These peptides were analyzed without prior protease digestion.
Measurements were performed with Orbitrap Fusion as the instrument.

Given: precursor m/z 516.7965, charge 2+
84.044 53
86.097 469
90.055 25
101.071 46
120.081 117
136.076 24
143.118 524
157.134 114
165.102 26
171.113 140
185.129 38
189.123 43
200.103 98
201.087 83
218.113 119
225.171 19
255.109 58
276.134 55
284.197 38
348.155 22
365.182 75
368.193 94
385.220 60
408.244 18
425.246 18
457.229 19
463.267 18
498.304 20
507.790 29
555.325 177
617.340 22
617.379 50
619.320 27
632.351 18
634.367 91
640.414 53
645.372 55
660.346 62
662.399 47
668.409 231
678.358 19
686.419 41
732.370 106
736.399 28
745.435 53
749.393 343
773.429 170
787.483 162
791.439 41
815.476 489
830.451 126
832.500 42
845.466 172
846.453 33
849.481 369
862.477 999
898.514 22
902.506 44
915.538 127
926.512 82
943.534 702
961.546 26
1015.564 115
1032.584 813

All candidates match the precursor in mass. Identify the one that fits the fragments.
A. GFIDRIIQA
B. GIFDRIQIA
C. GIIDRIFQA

Option C, GIIDRIFQA.

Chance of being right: 99%
Annotation:
84.044 Q-NH3 immonium
86.097 L/I immonium
90.055 y1
101.071 Q immonium
120.081 F immonium
143.118 a2
171.113 b2
200.103 y2-H2O
201.087 y2-NH3
218.113 y2
276.134 FQ internal
284.197 b3
348.155 y3-NH3
365.182 y3
385.220 IDR internal
408.244 b7^2
463.267 b8-H2O^2
498.304 IIDR internal
507.790 precursor-H2O^2
555.325 b5
617.340 y5-NH3
634.367 y5
640.414 a6
668.409 b6
732.370 y6-NH3
749.393 y6
787.483 a7
815.476 b7
862.477 y7
915.538 a8
926.512 b8-NH3
943.534 b8
1032.584 precursor
Probably mixed in: AIYDRILGI, charge 2, m/z 517.31; its peaks: b2 185.129, y2 189.123, b5 619.320, y6 686.419, y7 849.481, b8 902.506